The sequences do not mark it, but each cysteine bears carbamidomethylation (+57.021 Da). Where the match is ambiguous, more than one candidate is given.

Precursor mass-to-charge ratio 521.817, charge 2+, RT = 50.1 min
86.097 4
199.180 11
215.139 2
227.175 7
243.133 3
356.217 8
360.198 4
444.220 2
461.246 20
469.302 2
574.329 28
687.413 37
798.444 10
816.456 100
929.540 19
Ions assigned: {"360.198": "y(3)", "461.246": "y(4)", "574.329": "y(5)", "687.413": "y(6)", "816.456": "y(7)", "929.540": "y(8)", "227.175": "b(2)", "356.217": "b(3)", "469.302": "b(4)", "444.220": "y(4)-NH3", "798.444": "y(7)-H2O", "199.180": "a(2)", "215.139": "internal-IT", "243.133": "internal-LE", "86.097": "Imm-L/I"}
Ranked matches:
  LLELITGQR, probability 0.99
Modifications: none
Calculated monoisotopic mass: 1041.6182 Da
Explained intensity: 100%
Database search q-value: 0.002
Order taken from the database: G7-R9

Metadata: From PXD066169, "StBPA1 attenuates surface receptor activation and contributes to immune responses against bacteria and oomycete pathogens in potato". The sample was prepared from Solanum tuberosum. GST-StBPA incubated with MBP-StBAK1 kinase domain (30°C, 40 min); FASP digestion with DTT/IAM and trypsin; nanoAcquity nanoLC on a C18 column with a 65 min gradient; Q Exactive, data-dependent top-10 MS/MS. Sample conditions: material: recombinant protein (GST-StBPA) in vitro kinase reaction; treatment: MBP-StBAK1 kinase domain. enzyme=trypsin. Measured on Q Exactive.